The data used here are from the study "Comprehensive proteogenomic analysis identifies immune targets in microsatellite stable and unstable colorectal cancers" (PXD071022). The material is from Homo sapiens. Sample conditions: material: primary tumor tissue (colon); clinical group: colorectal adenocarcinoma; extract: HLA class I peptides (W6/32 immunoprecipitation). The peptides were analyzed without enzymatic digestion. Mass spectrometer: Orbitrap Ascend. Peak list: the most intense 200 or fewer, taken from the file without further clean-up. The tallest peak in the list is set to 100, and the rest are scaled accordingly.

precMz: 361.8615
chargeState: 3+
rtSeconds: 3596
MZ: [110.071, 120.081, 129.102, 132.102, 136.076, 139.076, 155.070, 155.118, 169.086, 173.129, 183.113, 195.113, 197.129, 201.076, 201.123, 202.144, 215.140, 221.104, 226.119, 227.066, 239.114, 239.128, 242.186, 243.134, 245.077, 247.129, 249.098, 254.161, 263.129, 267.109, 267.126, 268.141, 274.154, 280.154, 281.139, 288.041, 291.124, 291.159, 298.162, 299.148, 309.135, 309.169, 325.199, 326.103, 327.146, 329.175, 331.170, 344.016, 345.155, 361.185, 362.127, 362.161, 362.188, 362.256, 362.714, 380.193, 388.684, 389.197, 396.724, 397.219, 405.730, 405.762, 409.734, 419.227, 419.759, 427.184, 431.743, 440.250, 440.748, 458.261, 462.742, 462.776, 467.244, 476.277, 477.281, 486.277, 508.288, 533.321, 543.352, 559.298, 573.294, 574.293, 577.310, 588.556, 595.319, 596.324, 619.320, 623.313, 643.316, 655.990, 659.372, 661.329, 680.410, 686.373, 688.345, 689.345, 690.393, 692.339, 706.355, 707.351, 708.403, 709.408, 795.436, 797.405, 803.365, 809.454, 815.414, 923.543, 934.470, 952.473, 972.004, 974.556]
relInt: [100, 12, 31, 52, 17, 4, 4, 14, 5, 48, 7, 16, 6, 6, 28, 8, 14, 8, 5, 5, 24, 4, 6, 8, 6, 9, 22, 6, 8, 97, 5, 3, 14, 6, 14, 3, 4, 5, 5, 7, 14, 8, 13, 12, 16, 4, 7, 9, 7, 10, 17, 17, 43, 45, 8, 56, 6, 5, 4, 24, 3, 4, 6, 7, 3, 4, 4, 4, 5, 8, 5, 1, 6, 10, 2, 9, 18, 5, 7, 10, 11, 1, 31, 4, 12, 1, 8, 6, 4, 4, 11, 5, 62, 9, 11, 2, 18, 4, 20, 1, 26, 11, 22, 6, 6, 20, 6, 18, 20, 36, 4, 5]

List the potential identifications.
#1 HEIKSLEDL, very high

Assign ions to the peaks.
110.071 [imm. H], 267.109 [b2], 680.410 [a6], 380.193 [b3], 132.102 [y1], 173.129 [SL-CO internal], 952.473 [b8], 577.310 [b5-H2O], 201.123 [SL internal], 708.403 [b6], 239.114 [a2], 249.098 [b2-H2O], 934.470 [b8-H2O], 508.288 [b4], 690.393 [b6-H2O], 215.140 [EI-CO internal], 595.319 [b5], 709.408 [b6 13C], 247.129 [y2], 686.373 [y6-H2O], 243.134 [EI internal], 458.261 [EIKS internal], 183.113 [SL-H2O internal], 419.227 [b7++], 242.186 [IK internal], 245.077 [ED internal], 298.162 [b5++], 227.066 [ED-H2O internal], 596.324 [b5 13C]

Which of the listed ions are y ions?
y1 and y2.

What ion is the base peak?
The ion imm. H gives the peak at m/z 110.071; it corresponds to the immonium ion of histidine.

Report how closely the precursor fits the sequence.
The calculated m/z is 361.8609, so the error is +1.7 ppm.